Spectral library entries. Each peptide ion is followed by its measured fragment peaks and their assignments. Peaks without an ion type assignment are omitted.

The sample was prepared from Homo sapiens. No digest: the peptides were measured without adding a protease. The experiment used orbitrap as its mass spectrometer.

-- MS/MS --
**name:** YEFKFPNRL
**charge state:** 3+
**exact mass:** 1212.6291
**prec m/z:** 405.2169
120.081,335 F immonium
132.102,19 y1
136.076,999 Y immonium
212.104,22 internal-PN
250.154,37 y4 2+
265.119,114 a2
276.172,84 internal-FK
293.115,32 b2
368.208,23 internal-PNR
385.220,28 y3-NH3
402.248,57 y3
423.241,40 internal-FKF
482.273,57 y4-NH3
499.300,664 y4
552.282,25 internal-EFKF
629.343,43 y5-NH3
646.369,540 y5
774.464,167 y6
ID confidence: 99%

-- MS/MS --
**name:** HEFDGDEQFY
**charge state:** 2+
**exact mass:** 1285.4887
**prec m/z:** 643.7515
120.081,999 F immonium
136.076,282 Y immonium
173.056,20 internal-DG
182.082,233 y1
239.115,80 a2
245.077,29 internal-DE
249.099,53 b2-H2O
267.110,276 b2
288.084,19 internal-DGD
329.150,98 y2
396.168,96 b3-H2O
414.178,61 b3
529.205,148 b4
568.216,16 b5-H2O
586.227,103 b5
683.243,106 b6-H2O
701.254,544 b6
802.304,81 a7
812.286,69 b7-H2O
830.298,259 b7
930.359,44 a8
940.348,41 b8-H2O
941.339,20 b8-NH3
958.357,232 b8
ID confidence: 99%